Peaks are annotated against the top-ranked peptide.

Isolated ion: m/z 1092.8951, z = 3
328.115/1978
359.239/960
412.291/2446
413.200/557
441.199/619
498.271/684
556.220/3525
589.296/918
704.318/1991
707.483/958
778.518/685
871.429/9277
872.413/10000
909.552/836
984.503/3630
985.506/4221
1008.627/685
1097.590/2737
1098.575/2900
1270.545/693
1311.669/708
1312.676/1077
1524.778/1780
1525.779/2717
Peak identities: {"y3": 359.239, "y5": 589.296, "y6": 704.318, "y8": 872.413, "y9": 985.506, "y10": 1098.575, "y12": 1312.676, "b4": 412.291, "b7": 707.483, "b8": 778.518, "b9": 909.552, "b10": 1008.627, "DPD internal": 328.115, "PDDI internal": 441.199, "PVVAM internal": 498.271, "PDDID internal": 556.220}
Candidate: KLGIPVVAMVDTNADPDDIDVIIPAN(deam)DDAIR - 0.35 / KLGIPVVAMVDTN(deam)ADPDDIDVIIPANDDAIR - 0.05

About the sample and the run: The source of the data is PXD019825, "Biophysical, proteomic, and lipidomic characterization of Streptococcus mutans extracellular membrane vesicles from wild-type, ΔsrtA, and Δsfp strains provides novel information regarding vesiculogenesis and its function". Sampled organism(s): Streptococcus mutans serotype C. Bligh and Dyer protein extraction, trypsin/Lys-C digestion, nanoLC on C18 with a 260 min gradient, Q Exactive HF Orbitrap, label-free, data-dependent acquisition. The sample: material: cytoplasmic membrane; medium: Terleckyj defined medium; genotype: srtA deletion. Enzyme used for proteolysis: trypsin. The instrument used was Q Exactive HF.